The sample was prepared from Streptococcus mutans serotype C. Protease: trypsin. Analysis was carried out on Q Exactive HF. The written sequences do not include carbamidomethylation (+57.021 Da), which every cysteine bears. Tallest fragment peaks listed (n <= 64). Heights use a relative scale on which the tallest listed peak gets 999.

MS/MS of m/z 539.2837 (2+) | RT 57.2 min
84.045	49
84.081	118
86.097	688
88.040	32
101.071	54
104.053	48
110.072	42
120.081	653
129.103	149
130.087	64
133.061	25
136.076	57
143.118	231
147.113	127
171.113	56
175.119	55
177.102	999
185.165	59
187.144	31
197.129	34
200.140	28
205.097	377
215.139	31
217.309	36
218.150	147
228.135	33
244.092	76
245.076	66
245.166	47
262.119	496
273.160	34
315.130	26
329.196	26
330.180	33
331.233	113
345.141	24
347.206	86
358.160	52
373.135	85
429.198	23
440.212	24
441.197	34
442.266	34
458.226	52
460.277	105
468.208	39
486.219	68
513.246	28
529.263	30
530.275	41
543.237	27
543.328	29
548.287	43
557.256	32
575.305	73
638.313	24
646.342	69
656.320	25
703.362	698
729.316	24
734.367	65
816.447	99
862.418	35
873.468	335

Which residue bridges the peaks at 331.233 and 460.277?
Gap 129.044: glutamate (E), residue mass 129.043.

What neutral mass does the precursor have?
Result 1076.553 Da; calc: (m/z − 1.00728) × 2.

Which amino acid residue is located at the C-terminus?
Lysine (K)

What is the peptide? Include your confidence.
GFGLGADELAK, high, 99%

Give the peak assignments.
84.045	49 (imm. E-H2O)
84.081	118 (imm. K-NH3)
86.097	688 (imm. L/I)
88.040	32 (imm. D)
101.071	54 (n/a)
104.053	48 (n/a)
110.072	42 (n/a)
120.081	653 (imm. F)
129.103	149 (y1-H2O)
130.087	64 (y1-NH3)
133.061	25 (n/a)
136.076	57 (n/a)
143.118	231 (int(GL-CO))
147.113	127 (y1)
171.113	56 (int(GL))
175.119	55 (n/a)
177.102	999 (a2)
185.165	59 (n/a)
187.144	31 (n/a)
197.129	34 (n/a)
200.140	28 (y2-H2O)
205.097	377 (b2)
215.139	31 (n/a)
217.309	36 (n/a)
218.150	147 (y2)
228.135	33 (int(GLG))
244.092	76 (int(GAD))
245.076	66 (int(DE))
245.166	47 (n/a)
262.119	496 (b3)
273.160	34 (n/a)
315.130	26 (n/a)
329.196	26 (n/a)
330.180	33 (n/a)
331.233	113 (y3)
345.141	24 (n/a)
347.206	86 (n/a)
358.160	52 (int(DEL))
373.135	85 (int(GADE))
429.198	23 (int(ADEL))
440.212	24 (n/a)
441.197	34 (n/a)
442.266	34 (y4-H2O)
458.226	52 (n/a)
460.277	105 (y4)
468.208	39 (n/a)
486.219	68 (n/a)
513.246	28 (n/a)
529.263	30 (n/a)
530.275	41 (parent-H2O(2+))
543.237	27 (n/a)
543.328	29 (n/a)
548.287	43 (n/a)
557.256	32 (n/a)
575.305	73 (y5)
638.313	24 (n/a)
646.342	69 (y6)
656.320	25 (n/a)
703.362	698 (y7)
729.316	24 (b8-H2O)
734.367	65 (n/a)
816.447	99 (y8)
862.418	35 (n/a)
873.468	335 (y9)

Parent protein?
Aconitate hydratase A (acn, Q59938), residues 396 to 406.

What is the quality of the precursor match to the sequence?
Error +2.4 ppm vs. calculated m/z 539.2824.

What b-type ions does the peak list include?
b2 and b3.

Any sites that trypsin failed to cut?
None were missed.